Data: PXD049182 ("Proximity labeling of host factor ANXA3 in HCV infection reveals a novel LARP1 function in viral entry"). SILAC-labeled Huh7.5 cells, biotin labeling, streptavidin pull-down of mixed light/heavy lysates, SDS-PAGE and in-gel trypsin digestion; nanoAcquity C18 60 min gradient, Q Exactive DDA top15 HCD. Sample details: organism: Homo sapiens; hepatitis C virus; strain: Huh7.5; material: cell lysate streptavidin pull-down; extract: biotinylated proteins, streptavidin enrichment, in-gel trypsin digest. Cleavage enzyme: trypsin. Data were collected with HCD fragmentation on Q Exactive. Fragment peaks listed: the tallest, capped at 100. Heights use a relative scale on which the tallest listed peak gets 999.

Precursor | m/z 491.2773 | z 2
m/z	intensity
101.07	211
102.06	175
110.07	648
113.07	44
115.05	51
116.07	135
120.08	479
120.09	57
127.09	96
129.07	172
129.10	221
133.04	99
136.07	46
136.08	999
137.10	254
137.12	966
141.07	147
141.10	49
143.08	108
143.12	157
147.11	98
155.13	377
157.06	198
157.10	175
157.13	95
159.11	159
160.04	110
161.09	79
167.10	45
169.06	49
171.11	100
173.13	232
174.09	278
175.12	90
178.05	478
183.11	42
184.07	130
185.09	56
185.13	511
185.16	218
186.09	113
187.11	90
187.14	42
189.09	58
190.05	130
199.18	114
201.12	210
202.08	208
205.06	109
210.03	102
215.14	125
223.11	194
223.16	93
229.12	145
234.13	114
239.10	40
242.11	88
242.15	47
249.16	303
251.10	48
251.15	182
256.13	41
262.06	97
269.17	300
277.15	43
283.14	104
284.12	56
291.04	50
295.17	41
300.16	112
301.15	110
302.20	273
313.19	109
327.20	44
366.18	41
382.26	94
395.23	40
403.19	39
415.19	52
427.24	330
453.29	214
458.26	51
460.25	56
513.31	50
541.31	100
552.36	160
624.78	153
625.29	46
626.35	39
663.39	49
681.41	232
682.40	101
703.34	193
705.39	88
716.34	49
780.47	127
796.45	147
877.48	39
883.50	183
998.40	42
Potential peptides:
1. NSVEVALNK(+8) [high]
Molecular formula: C35[13C]6H72N10[15N]2O15; Calculated monoisotopic mass: 980.5382 Da; Mass error: +1.9 ppm; Share of listed intensity explained: 23%; Order not shown by the fragments: N1-S2
Peak identities: 102.06 [imm E]; 137.12 [y1-H2O]; 155.13 [y1]; 174.09 [a2]; 184.07 [b2-H2O]; 202.08 [b2]; 269.17 [y2]; 283.14 [b3-H2O]; 284.12 [b3-NH3]; 301.15 [b3]; 382.26 [y3]; 453.29 [y4]; 552.36 [y5]; 663.39 [y6-H2O]; 681.41 [y6]; 780.47 [y7]